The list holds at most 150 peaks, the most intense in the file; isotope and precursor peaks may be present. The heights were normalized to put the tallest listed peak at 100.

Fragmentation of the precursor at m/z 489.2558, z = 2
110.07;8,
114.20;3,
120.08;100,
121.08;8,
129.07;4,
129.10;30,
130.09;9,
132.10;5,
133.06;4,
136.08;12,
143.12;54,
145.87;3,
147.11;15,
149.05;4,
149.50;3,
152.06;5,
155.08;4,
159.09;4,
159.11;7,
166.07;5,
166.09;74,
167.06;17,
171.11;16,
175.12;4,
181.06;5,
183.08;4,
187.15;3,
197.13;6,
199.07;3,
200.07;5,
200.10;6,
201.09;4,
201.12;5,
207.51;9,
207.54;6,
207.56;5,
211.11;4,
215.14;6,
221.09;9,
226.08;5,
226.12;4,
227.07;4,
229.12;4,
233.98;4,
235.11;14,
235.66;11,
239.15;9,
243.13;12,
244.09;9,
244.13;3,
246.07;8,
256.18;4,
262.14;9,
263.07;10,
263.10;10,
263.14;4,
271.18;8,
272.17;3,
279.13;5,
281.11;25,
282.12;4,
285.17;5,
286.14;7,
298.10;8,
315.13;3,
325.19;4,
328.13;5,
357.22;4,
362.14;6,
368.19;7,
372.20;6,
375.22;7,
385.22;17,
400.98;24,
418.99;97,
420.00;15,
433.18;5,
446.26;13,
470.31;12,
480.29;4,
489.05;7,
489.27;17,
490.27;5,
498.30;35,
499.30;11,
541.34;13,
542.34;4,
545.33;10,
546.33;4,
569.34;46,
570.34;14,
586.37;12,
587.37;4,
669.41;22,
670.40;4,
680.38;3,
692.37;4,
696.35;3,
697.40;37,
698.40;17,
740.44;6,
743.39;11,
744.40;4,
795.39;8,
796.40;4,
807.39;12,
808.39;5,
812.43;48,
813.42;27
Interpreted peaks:
129.10: y1-18
130.09: y1-17
143.12: a2
147.11: y1
171.11: b2
244.13: y2-18
262.14: y2
286.14: b3
375.22: y3
433.18: b4
446.26: y4
545.33: y5
546.33: y5 isotope
692.37: y6
807.39: y7
808.39: y7 isotope
Sequences that fit:
* GLDM[Oxidation]VALDK (prob. 90%)
Modifications: oxidation on M4
Molecular formula: C41H72N10O15S
Calculated mass: 976.4899 Da
Cleavages seen: 7 of 8
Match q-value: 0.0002
From protein: Eukaryotic translation initiation factor 3 subunit B (PRT1, A0A2J8DTU9)
Location: 109-117
Measured neutral mass: 976.497 Da

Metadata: enzyme=trypsin. MS2 spectra: HCD, acquired on Q Exactive.